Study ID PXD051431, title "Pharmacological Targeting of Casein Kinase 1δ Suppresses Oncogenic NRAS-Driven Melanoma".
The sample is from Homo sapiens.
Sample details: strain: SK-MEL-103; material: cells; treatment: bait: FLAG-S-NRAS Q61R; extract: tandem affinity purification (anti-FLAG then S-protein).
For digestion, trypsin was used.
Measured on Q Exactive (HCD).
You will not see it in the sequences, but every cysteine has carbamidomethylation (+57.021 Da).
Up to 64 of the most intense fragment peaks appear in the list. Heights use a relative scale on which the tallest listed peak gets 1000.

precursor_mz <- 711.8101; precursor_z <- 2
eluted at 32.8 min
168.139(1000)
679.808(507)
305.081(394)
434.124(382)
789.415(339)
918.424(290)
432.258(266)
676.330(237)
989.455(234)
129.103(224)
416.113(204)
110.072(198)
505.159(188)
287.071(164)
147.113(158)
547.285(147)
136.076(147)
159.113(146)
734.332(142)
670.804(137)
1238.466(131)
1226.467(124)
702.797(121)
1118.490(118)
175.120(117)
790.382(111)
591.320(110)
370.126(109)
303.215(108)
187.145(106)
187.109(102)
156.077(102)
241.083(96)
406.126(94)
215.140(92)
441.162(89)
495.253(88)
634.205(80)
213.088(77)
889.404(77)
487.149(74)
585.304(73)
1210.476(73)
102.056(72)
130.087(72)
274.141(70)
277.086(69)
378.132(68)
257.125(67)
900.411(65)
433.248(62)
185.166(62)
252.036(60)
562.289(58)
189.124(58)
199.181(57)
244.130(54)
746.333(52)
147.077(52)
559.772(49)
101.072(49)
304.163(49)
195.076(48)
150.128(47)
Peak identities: 147.113 y1; 303.215 y2; 432.258 y3; 547.285 y4; 676.330 y5; 789.415 y6; 495.253 y8^2; 559.772 y9^2; 305.081 b2; 434.124 b3; 505.159 b4; 634.205 b5; 129.103 y1-H2O; 130.087 y1-NH3; 241.083 b2-CH4SO; 287.071 b2-H2O; 370.126 b3-CH4SO; 416.113 b3-H2O; 441.162 b4-CH4SO; 487.149 b4-H2O; 277.086 a2; 406.126 a3; 679.808 prec-CH4SO^2; 702.797 prec-H2O^2; 102.056 Imm-E
Matches:
- (fo)-EM(ox)EAELEDERK - fairly confident, 90%
Elemental formula: C56H91N15O26S; Mass error: +5.3 ppm; Observed mass: 1421.606 Da